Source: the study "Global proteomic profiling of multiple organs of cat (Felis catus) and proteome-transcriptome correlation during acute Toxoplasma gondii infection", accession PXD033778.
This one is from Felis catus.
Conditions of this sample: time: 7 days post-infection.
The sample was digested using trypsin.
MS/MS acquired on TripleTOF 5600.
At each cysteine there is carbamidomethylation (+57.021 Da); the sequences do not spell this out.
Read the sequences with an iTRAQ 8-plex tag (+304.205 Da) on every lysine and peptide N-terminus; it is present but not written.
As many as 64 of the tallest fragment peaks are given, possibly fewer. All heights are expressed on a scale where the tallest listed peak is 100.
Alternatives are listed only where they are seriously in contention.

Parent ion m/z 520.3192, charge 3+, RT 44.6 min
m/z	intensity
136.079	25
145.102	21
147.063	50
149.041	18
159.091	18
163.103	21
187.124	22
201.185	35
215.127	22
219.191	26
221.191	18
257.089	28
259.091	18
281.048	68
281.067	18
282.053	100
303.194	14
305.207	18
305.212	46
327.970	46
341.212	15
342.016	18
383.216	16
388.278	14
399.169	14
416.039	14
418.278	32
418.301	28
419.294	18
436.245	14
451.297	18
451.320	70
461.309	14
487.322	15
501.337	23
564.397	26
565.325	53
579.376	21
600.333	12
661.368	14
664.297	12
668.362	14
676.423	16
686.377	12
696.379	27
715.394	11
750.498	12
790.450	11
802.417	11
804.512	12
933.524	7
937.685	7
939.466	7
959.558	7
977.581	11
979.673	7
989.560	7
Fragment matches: 451.320 y1 +K; 564.397 y2 +L; 750.498 y4 +SV; 418.301 b1 +I; 565.325 b2 +M(ox); 696.379 b3 +M; 501.337 b2-CH4SO; 305.212 whole tag
Proposed peptide: IM(ox)MLSVLK
ID confidence: 95%
Formula: C56[13C]14H127N15[15N]2O17S2 | Calculated mass: 1557.9448 Da | Intensity explained: 22% | Order not fixed by the main ion series: S5-V6